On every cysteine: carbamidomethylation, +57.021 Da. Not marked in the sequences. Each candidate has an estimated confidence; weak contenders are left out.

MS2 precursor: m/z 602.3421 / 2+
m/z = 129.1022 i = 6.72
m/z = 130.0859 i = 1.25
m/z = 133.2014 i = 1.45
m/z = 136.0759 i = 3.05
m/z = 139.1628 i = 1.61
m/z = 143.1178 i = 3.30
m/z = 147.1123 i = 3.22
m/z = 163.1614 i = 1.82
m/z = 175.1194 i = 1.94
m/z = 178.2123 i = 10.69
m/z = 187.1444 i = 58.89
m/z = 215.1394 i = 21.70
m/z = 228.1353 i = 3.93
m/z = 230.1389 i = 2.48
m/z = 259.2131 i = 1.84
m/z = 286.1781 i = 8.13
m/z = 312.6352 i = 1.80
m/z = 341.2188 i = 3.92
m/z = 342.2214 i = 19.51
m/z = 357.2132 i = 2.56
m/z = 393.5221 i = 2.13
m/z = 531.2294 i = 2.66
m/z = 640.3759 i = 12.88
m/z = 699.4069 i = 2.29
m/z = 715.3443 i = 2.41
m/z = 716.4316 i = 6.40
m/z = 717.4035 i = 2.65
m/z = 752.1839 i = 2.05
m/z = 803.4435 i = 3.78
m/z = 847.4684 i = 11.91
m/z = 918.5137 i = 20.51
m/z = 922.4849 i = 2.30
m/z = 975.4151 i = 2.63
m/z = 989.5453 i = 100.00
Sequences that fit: {"TIAAMQEALKK": "99%"}
PTMs: none | Chemical formula: C52H94N14O16S | Calculated mass: 1202.6693 Da | Mass error: +0.3 ppm | Explained intensity: 73% | Bond coverage: 5 of 10 | Precursor neutral mass: 1202.670 Da | Order not shown by the fragments: T1-I2, Q6-K10
Peak annotations:
- 129.1022: y1-H2O
- 130.0859: y1-NH3
- 147.1123: y1
- 187.1444: a2
- 215.1394: b2
- 286.1781: b3
- 357.2132: b4
- 699.4069: y6-NH3
- 716.4316: y6
- 847.4684: y7
- 918.5137: y8
- 989.5453: y9

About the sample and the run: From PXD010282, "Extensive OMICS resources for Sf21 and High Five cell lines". Organisms in this study: Spodoptera frugiperda and Trichoplusia ni. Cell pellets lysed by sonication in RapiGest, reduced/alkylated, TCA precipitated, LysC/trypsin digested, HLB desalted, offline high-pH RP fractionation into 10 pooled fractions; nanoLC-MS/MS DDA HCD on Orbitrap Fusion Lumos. The sample: strain: High Five; material: cells; extract: tryptic peptides, high pH reversed-phase prefractionated; method: MaxQuant Andromeda peak list, HCD FTMS. Peptides were generated by digestion with trypsin. Charge deconvolution was applied to those fragments whose charge was readable.